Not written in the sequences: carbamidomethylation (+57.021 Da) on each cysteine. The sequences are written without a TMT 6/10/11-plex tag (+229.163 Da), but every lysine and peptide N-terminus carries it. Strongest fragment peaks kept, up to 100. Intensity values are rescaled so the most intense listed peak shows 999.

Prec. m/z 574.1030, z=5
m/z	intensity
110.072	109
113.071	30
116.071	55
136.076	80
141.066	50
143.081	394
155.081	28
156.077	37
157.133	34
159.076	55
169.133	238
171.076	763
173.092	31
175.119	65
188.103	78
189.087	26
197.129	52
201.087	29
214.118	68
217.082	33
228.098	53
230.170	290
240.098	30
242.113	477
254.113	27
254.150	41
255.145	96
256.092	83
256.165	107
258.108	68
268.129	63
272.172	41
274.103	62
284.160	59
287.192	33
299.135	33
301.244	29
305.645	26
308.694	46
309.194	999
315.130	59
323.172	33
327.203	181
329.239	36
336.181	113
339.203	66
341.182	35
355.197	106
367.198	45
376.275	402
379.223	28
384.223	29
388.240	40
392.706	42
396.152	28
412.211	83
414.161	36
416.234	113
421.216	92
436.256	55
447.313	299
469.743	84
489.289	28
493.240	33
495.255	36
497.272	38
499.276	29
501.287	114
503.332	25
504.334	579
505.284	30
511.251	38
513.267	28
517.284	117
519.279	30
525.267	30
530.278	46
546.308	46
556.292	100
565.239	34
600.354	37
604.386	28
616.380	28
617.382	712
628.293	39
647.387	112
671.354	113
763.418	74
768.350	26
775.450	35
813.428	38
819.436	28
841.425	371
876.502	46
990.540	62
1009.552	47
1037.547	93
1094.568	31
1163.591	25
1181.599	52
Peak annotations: 376.275 y1, 447.313 y2, 504.334 y3, 617.382 y4, 309.194 y4++, 775.450 y6, 287.192 b1, 416.234 b2, 517.284 b3, 671.354 b5, 841.425 b7, 1037.547 b9, 1094.568 b10, 1181.599 b11, 600.354 y4-NH3, 379.223 y6-H2O++, 499.276 b3-H2O, 556.292 b4-H2O, 1163.591 b11-H2O, 388.240 a2, 489.289 a3, 813.428 a7, 1009.552 a9, 141.066 internal TG-H2O, 143.081 internal P[Oxidation]G-CO, 155.081 internal GP, 159.076 internal TG, 169.133 internal PV-CO, 171.076 internal P[Oxidation]G, 173.092 internal SP[Oxidation]-CO, 189.087 internal TD-CO, 197.129 internal PV, 201.087 internal SP[Oxidation], 217.082 internal TD, 240.098 internal GSP[Oxidation]-H2O, 242.113 internal P[Oxidation]GA, 254.150 internal GPV, 256.092 internal GTD-H2O, 258.108 internal GSP[Oxidation], 268.129 internal GPP[Oxidation], 274.103 internal GTD, 284.160 internal P[Oxidation]GL, 315.130 internal GSP[Oxidation]G, 341.182 internal PVGS, 355.197 internal LP[Oxidation]GA, 367.198 internal P[Oxidation]GPV, 511.251 internal P[Oxidation]GPVGS, 513.267 internal P[Oxidation]GAIGT, 525.267 internal P[Oxidation]GLP[Oxidation]GA, 230.170 whole tag
Possible identities:
#1 GETGPP[Oxidation]GPVGSP[Oxidation]GLP[Oxidation]GAIGTDGTP[Oxidation]GAK (confidence 0.75)
#2 anything else (confidence 0.25)
Neutral mass: 2865.479 Da

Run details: Biological source: Homo sapiens. Cross-sectional case-control study comparing the corneal stroma proteome of eyes with low versus high myopia, using lenticules removed during small incision lenticule extraction surgery. Nine eyes per group were pooled into three mixtures per group, labelled with TMT and analysed together in one multiplex split into fractions; key proteins were validated by PRM. Sample conditions: run type: fraction series; material: corneal stroma tissue (surgical lenticule); clinical group: myopia; tmt channels: low myopia (3 pools) and high myopia (3 pools); fraction: fraction 5. The proteins underwent trypsin digestion. Spectra from Q Exactive, fragmentation method HCD.